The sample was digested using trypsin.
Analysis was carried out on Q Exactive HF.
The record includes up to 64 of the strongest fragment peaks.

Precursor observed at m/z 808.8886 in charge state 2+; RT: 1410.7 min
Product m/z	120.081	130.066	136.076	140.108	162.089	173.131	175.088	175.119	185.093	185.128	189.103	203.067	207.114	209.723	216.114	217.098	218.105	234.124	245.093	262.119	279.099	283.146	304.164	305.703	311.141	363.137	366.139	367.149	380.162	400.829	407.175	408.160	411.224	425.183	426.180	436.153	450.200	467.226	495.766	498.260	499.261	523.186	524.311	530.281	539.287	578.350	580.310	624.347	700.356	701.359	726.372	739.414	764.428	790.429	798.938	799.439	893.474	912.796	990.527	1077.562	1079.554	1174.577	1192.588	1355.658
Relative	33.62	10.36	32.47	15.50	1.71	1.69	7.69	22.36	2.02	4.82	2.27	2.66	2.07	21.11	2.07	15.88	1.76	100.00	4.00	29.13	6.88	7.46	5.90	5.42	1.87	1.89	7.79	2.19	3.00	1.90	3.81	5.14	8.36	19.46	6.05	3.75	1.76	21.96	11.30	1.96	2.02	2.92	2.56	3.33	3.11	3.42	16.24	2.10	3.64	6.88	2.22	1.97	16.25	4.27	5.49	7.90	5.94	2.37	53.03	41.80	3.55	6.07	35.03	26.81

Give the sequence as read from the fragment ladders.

For the precursor at m/z 808.8886 in charge state 2+, the neutral mass is 1615.763 Da.

From the C-terminus, the y series, with water plus one proton (19.018) as its origin:
y1 175.119: +156.101 = R
y2 304.164: +129.045 = E
y3 467.226: +163.062 = Y
y4 580.310: +113.084 = L/I
y(n) 764.428: +184.118 = a gap, perhaps A + L/I
y(n) 893.474: +129.046 = E
y(n) 990.527: +97.053 = P
y(n) 1077.562: +87.035 = S
y(n) 1192.588: +115.026 = D
y(n) 1355.658: +163.070 = Y
Gap between the last y ion and the whole peptide (MH+): 261.11 = a gap, perhaps F + N

We read the b series from the N-terminus, starting from a proton (1.007):
b2 262.119: +261.112 = a gap, perhaps F + N
b3 425.183: +163.064 = Y

Reading, N- to C-terminus: [261.112 Da]YDSPE[184.118 Da]LYER (unresolved stretches are given as masses). I and L are not distinguished.

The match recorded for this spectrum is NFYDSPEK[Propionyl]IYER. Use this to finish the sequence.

- NF: calculated 261.111, observed 261.112
- K[Propionyl]: calculated 184.121, observed 184.118
Total: 1615.752 Da calculated, 1615.763 Da from the precursor.

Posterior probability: 0.90
Peak assignments:
y1 175.119
y2 304.164
y3 467.226
y4 580.310
y5 764.428
y6 893.474
y7 990.527
y7²⁺ 495.766
y8 1077.562
y8²⁺ 539.287
y9 1192.588
y10 1355.658
b2 262.119
b3 425.183
y3-NH3 450.200
y8-H2O²⁺ 530.281
y9-H2O 1174.577
b2-NH3 245.093
b3-H2O 407.175
b3-NH3 408.160
b4-NH3 523.186
a2 234.124
int. SP 185.093
int. DS 203.067
int. YD 279.099
int. FY-CO 283.146
int. FY 311.141
int. PEK[Propionyl] 411.224
int. SPEK[Propionyl] 498.260
int. PEK[Propionyl]I 524.311
immonium F 120.081
immonium Y 136.076